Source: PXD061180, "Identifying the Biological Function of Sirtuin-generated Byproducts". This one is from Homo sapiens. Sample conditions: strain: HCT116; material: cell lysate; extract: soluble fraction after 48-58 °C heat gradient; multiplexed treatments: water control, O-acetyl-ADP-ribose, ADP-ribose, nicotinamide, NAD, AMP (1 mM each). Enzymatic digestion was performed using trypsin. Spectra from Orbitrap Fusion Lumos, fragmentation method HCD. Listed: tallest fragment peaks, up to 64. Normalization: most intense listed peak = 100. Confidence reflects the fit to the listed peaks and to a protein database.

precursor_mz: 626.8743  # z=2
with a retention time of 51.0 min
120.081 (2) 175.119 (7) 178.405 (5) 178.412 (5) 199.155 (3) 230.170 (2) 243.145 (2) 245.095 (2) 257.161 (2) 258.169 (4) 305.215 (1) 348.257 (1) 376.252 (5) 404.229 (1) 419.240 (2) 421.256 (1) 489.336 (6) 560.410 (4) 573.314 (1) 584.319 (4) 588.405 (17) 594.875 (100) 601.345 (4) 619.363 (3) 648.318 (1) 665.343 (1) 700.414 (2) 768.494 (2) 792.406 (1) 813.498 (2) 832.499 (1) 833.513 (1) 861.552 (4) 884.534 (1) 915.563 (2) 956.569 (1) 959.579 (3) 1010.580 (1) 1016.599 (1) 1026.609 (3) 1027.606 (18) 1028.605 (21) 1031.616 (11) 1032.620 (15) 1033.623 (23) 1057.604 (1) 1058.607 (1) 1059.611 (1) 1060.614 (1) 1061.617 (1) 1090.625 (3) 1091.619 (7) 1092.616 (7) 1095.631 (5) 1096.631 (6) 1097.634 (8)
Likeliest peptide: (tmtpro)-ALVPM(ox)FVR (0.90)
Molecular formula: C52[13C]7H98N12[15N]2O13S
Calculated mass: 1251.7334 Da
Mass error: +0.5 ppm
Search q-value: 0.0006
Species: Homo sapiens
Order not fixed by the main ion series: P4-M5, F6-V7
Identified fragments: 175.12 -> y_1 +R, 421.26 -> y_3 +FV, 665.34 -> y_5 +PM(ox), 376.25 -> b_1 +(tmtpro)-A, 489.34 -> b_2 +L, 588.41 -> b_3 +V, 832.50 -> b_5 +PM(ox), 257.16 -> y_2-NH3, 404.23 -> y_3-NH3, 601.35 -> y_5-CH4SO, 648.32 -> y_5-NH3, 700.41 -> y_6-CH4SO, 813.50 -> y_7-CH4SO, 768.49 -> b_5-CH4SO, 915.56 -> b_6-CH4SO, 1060.61 -> b_7-H2O, 348.26 -> a_1, 560.41 -> a_3, 594.88 -> prec-CH4SO(2+), 120.08 -> Imm-F, 305.22 -> intact tag, 1061.62 -> b_7-H2O isotope